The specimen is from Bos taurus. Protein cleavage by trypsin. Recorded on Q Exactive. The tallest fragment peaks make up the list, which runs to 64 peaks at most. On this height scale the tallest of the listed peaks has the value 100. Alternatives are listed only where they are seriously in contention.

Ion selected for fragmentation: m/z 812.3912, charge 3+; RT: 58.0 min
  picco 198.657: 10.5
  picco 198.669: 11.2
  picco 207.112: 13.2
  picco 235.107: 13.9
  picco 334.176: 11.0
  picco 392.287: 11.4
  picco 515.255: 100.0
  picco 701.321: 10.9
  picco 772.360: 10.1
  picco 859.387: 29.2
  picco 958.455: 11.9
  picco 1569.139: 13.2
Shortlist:
* SFVASNDESVATVGLVSAADPGGER | highly likely
Mods: none; Chemical formula: C102H163N29O40; Monoisotopic mass: 2434.1612 Da; Explained intensity: 81%; Protein match: Plexin-B2 (PLXNB2, G3X755); Protein positions: 237-261; Measured neutral mass: 2434.152 Da
Fragment assignments:
207.112  a2
235.107  b2
334.176  b3
515.255  y5
701.321  y7
772.360  y8
859.387  y9
958.455  y10